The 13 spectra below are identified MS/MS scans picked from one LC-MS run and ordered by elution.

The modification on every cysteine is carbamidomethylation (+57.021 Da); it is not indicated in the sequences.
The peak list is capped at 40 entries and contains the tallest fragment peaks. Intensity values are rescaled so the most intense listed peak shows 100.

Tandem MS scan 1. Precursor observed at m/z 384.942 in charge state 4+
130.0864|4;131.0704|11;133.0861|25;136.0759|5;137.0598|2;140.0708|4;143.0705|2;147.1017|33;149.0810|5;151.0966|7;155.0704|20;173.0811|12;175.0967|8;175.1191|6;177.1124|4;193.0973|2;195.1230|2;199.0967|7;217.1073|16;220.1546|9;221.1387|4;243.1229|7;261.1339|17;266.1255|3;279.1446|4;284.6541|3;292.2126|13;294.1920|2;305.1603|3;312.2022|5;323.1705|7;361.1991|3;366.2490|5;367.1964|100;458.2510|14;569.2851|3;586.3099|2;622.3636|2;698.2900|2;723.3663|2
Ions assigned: 175.1191 (y1), 361.1991 (y2), 458.2510 (y3), 586.3099 (y4), 723.3663 (y5), 569.2851 (y4-NH3), 698.2900 (b6-NH3), 136.0759 (imm(Y))
Match: QTGYHQVHQPWR
Match probability: 0.90
Runners-up: n/a

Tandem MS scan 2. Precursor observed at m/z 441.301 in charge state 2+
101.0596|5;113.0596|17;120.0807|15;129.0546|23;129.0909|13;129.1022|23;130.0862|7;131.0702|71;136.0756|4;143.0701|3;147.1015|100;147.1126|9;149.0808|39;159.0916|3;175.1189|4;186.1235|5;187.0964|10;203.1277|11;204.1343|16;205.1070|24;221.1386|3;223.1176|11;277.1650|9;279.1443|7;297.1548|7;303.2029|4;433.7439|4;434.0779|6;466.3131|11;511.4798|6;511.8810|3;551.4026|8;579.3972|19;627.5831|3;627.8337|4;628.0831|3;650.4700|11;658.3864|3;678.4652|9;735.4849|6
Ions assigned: 147.1126 (y1), 204.1343 (y2), 303.2029 (y3), 466.3131 (b4), 579.3972 (b5), 678.4652 (b6), 735.4849 (b7), 129.1022 (y1-H2O), 130.0862 (y1-NH3), 186.1235 (y2-H2O), 551.4026 (a5), 650.4700 (a6)
Match: RPLVIVGK
Match probability: 0.99
Runners-up: n/a

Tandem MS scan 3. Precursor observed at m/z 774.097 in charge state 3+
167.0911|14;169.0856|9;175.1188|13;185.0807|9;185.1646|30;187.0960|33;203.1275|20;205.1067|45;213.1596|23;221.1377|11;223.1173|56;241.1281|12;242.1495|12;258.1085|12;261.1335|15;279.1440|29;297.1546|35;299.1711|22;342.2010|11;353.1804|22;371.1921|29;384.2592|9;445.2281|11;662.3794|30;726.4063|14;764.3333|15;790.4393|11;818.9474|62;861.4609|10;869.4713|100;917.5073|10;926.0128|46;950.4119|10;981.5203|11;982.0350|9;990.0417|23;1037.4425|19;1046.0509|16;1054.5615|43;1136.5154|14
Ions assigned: 175.1188 (y1), 662.3794 (y11^2), 726.4063 (y12^2), 790.4393 (y13^2), 818.9474 (y14^2), 926.0128 (y16^2), 990.0417 (y17^2), 1054.5615 (y18^2), 213.1596 (b2), 342.2010 (b3), 869.4713 (b8), 917.5073 (y16-NH3^2), 981.5203 (y17-NH3^2), 1046.0509 (y18-NH3^2), 185.1646 (a2), 242.1495 (internal QL), 258.1085 (internal EQ), 353.1804 (internal LEQ-H2O), 371.1921 (internal LEQ)
Match: VLEQLTGQQPVFSKARYTVR
Match probability: 0.90
Runners-up: n/a

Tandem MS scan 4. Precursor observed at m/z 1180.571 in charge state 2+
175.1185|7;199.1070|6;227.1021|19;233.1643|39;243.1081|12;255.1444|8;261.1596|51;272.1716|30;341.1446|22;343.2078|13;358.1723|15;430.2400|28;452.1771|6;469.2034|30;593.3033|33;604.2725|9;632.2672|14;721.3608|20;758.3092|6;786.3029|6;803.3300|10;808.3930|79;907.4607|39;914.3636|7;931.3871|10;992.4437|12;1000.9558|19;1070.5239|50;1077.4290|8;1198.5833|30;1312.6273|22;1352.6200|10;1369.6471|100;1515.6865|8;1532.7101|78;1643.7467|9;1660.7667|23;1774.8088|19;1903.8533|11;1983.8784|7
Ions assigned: 175.1185 (y1), 272.1716 (y2), 343.2078 (y3), 430.2400 (y4), 593.3033 (y5), 721.3608 (y6), 808.3930 (y7), 907.4607 (y8), 1070.5239 (y9), 1198.5833 (y10), 1312.6273 (y11), 1369.6471 (y12), 1532.7101 (y13), 1660.7667 (y14), 1774.8088 (y15), 1903.8533 (y16), 1000.9558 (y17^2), 261.1596 (b2), 255.1444 (y2-NH3), 1352.6200 (y12-NH3), 1515.6865 (y13-NH3), 1643.7467 (y14-NH3), 1983.8784 (y17-NH3), 992.4437 (y17-NH3^2), 233.1643 (a2), 199.1070 (internal PE-CO), 227.1021 (internal PE), 243.1081 (internal NQ), 341.1446 (internal PEN), 469.2034 (internal PENQ), 632.2672 (internal PENQY)
Match: LFVPENQYGNQYVSQYSAPR
Match probability: 0.99
Runners-up: n/a

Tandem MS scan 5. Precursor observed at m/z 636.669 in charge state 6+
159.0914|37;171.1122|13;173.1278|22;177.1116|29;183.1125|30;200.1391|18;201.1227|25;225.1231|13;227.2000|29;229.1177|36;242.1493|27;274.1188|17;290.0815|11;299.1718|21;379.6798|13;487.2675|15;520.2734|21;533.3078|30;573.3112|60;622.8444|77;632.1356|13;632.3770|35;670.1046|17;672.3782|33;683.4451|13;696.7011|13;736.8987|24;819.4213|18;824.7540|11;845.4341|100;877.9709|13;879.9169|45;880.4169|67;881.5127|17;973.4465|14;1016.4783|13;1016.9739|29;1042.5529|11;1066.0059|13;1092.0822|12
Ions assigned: 225.1231 (y4^2), 520.2734 (y5), 845.4341 (y8), 487.2675 (y9^2), 573.3112 (y11^2), 622.8444 (y12^2), 672.3782 (y13^2), 736.8987 (y14^2), 229.1177 (b2), 1042.5529 (b19^2), 1092.0822 (b20^2), 824.7540 (b22^3), 201.1227 (a2), 200.1391 (internal AK), 274.1188 (internal MAA), 290.0815 (internal CE), 299.1718 (internal INA)
Match: LDTVINAYKTIMAAHRGEVVCEVVTAKPLDASQSK
Match probability: 0.90
Runners-up: n/a

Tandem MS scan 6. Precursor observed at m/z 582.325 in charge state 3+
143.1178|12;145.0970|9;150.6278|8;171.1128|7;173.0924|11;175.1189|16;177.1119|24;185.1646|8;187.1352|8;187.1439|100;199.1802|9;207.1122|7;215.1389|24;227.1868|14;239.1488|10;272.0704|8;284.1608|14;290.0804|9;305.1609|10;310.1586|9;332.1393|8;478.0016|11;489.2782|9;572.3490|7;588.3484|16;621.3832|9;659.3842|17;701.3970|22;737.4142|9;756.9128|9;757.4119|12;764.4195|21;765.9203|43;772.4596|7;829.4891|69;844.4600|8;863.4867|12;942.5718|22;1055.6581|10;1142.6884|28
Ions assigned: 489.2782 (y4), 588.3484 (y5), 659.3842 (y6), 829.4891 (y8), 942.5718 (y9), 1055.6581 (y10), 1142.6884 (y11), 621.3832 (y12^2), 701.3970 (y13^2), 765.9203 (y14^2), 215.1389 (b2), 756.9128 (y14-H2O^2), 757.4119 (y14-NH3^2), 187.1439 (a2), 143.1178 (internal IG-CO), 171.1128 (internal IG), 272.0704 (internal EC-H2O), 290.0804 (internal EC)
Match: TIECVSLIGLAVGREK
Match probability: 0.99
Runners-up: n/a

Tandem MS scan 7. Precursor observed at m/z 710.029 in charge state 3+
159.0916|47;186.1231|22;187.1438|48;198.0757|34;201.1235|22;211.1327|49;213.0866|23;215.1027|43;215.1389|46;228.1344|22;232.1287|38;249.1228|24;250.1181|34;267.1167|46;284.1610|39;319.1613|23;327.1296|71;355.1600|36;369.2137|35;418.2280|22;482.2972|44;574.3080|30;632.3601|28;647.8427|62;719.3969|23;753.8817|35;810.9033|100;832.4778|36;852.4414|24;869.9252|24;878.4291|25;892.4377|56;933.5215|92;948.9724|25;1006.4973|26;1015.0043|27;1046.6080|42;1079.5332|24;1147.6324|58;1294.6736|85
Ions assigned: 232.1287 (y2), 574.3080 (b10^2), 1294.6736 (b11), 647.8427 (b11^2), 753.8817 (b13^2), 810.9033 (b14^2), 892.4377 (b15^2), 948.9724 (b16^2), 215.1027 (y2-NH3), 327.1296 (internal PDN)
Match: KLTGRDVTFEFPDNYLNV
Match probability: 0.90
Runners-up: n/a
Further peaks fit a co-eluting peptide: DGVTLTLSTLVDGK, 2+, precursor 709.89. Ions: 319.1613 (y3), 418.2280 (y4), 632.3601 (y6), 719.3969 (y7), 832.4778 (y8), 933.5215 (y9), 1046.6080 (y10)

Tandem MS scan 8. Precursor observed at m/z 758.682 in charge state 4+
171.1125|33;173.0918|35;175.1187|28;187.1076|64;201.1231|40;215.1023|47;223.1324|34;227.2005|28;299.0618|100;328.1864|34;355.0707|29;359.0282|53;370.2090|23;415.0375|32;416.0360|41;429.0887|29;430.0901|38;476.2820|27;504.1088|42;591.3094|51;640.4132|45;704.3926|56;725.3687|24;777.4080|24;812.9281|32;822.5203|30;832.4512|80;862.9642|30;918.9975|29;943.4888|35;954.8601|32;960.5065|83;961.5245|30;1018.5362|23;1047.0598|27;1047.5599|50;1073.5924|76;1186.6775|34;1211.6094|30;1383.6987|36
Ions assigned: 175.1187 (y1), 1211.6094 (y9), 1383.6987 (y11), 777.4080 (y13^2), 812.9281 (y14^2), 918.9975 (y16^2), 1018.5362 (y19^2), 1047.0598 (y20^2), 640.4132 (b6), 822.5203 (b8-H2O), 1047.5599 (y20^2+i)
Match: LRSLGIVTVGGAALVAGITAYKNQDQLFR
Match probability: 0.90
Runners-up: n/a
Further peaks fit a co-eluting peptide: DVIAQAQSGTGKTATFSIAILQQIDTSIR, 4+, precursor 759.16. Ions: 215.1023 (b2), 328.1864 (b3), 476.2820 (y4), 591.3094 (y5), 704.3926 (y6), 832.4512 (y7), 960.5065 (y8), 1073.5924 (y9), 1186.6775 (y10)

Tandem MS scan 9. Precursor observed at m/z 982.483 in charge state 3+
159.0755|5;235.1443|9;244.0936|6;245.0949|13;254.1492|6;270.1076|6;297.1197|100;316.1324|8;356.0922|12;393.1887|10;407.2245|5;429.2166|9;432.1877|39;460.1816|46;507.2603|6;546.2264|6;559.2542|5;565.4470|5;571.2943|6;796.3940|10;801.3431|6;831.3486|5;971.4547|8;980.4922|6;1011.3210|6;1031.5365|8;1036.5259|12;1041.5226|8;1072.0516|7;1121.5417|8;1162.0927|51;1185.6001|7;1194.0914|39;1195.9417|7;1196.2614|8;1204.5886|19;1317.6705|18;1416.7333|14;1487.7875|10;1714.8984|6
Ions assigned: 1041.5226 (y9), 1204.5886 (y10), 1317.6705 (y11), 1416.7333 (y12), 1487.7875 (y13), 1714.8984 (y15), 1036.5259 (y18^2), 1072.0516 (y19^2), 1194.0914 (y21^2), 297.1197 (b3), 460.1816 (b4), 559.2542 (b5), 1162.0927 (y21-CH4SO^2), 432.1877 (a4), 244.0936 (internal DQ), 245.0949 (internal PM(ox)), 316.1324 (internal PM(ox)A), 429.2166 (internal PM(ox)AI)
Match: (pyro)-QGQYVPM(ox)AIEDQVAVIYCGVRGHLDK
Match probability: 0.90
Runners-up: n/a

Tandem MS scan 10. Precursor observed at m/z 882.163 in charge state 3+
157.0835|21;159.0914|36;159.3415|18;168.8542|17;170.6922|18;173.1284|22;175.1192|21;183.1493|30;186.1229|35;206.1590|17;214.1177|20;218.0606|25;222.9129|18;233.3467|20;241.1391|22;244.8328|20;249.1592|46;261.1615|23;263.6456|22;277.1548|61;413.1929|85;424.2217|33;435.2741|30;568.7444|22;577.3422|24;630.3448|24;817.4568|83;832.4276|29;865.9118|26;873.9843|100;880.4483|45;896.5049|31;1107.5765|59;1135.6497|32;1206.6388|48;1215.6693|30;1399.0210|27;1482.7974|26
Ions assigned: 175.1192 (y1), 435.2741 (y3), 880.4483 (y7), 1107.5765 (y9), 1206.6388 (y10), 1482.7974 (y12), 896.5049 (y15^2), 277.1548 (b2), 424.2217 (b3), 817.4568 (b14-H2O^2), 249.1592 (a2)
Match: YLFLTSKPVIYLVNLSDKDFIR
Match probability: 0.90
Runners-up: n/a

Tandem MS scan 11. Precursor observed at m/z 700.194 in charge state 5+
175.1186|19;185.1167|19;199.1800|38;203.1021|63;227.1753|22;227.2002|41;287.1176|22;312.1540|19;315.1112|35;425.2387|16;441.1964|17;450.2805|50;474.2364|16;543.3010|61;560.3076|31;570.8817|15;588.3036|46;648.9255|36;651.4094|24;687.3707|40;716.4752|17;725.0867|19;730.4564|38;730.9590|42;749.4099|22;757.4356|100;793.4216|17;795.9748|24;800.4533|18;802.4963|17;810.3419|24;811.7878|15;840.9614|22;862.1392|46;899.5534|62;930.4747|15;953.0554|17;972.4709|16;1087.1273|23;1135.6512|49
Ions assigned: 175.1186 (y1), 570.8817 (y9^2), 648.9255 (y11^2), 730.4564 (y12^2), 795.9748 (y13^2), 1087.1273 (y19^2), 725.0867 (y19^3), 1135.6512 (y20^2), 757.4356 (y20^3), 862.1392 (y23^3), 227.1753 (b2), 651.4094 (b6), 199.1800 (a2), 312.1540 (internal PVD), 315.1112 (internal PGC), 425.2387 (internal IPVD), 588.3036 (internal PVDIY), 687.3707 (internal PVDIYV), 730.9590 (y12^2+i)
Match: IIPVDIYVPGCPPTAEALMYGVLQLQKKVKR
Match probability: 0.90
Runners-up: n/a

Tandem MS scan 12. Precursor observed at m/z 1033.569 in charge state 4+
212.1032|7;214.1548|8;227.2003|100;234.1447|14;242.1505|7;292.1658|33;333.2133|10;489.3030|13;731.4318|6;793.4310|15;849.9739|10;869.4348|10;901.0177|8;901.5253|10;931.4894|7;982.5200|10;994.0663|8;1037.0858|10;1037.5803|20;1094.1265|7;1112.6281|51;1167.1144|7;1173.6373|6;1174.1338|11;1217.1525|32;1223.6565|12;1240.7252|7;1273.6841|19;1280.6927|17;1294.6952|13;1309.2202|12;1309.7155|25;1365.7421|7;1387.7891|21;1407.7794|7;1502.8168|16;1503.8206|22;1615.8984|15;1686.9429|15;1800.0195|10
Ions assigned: 234.1447 (y2), 333.2133 (y3), 489.3030 (y5), 731.4318 (y7), 901.5253 (y9), 1112.6281 (y11), 1240.7252 (y12), 1387.7891 (y13), 1502.8168 (y14), 1615.8984 (y15), 1686.9429 (y16), 1800.0195 (y17), 1037.0858 (y20^2), 1173.6373 (y22^2), 1217.1525 (y23^2), 1309.2202 (y25^2), 1365.7421 (y26^2), 1280.6927 (y36^3), 292.1658 (b2), 1273.6841 (b11), 793.4310 (b14^2), 849.9739 (b15^2), 212.1032 (internal PN), 214.1548 (internal IQ-CO), 242.1505 (internal IQ), 1037.5803 (y20^2+i), 1174.1338 (y22^2+i), 1309.7155 (y25^2+i), 1503.8206 (y14+i)
Match: YKPNLSEEKAIQLAISCLSSVLAIDFKPNGIEIGVVSK
Match probability: 0.99
Runners-up: n/a

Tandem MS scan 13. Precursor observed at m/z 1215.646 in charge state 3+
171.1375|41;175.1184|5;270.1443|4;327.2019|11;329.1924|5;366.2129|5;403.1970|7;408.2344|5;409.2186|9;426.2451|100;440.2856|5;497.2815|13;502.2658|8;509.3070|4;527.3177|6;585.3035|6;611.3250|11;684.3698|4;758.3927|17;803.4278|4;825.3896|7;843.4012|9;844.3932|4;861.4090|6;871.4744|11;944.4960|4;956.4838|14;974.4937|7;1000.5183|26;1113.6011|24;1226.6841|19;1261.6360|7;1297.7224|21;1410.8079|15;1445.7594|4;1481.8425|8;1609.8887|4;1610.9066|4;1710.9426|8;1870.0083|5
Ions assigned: 175.1184 (y1), 329.1924 (y3), 426.2451 (y4), 497.2815 (y5), 611.3250 (y6), 758.3927 (y7), 871.4744 (y8), 1000.5183 (y9), 1113.6011 (y10), 1226.6841 (y11), 1297.7224 (y12), 1410.8079 (y13), 1481.8425 (y14), 1609.8887 (y15), 1710.9426 (y16), 327.2019 (b3), 440.2856 (b4), 527.3177 (b5), 861.4090 (b8), 974.4937 (b9), 408.2344 (y4-H2O), 409.2186 (y4-NH3), 509.3070 (b5-H2O), 843.4012 (b8-H2O), 956.4838 (b9-H2O), 403.1970 (internal PSFA), 502.2658 (internal PSFAV)
Match: LVNLSCSSIPSFAVSITSATQALALIELFNAPPGR
Match probability: 0.99
Runners-up: n/a

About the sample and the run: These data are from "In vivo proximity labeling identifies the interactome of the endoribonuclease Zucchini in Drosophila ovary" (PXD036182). The material is from Drosophila melanogaster. Peptides were generated by digestion with trypsin. These are HCD spectra acquired on Orbitrap Eclipse.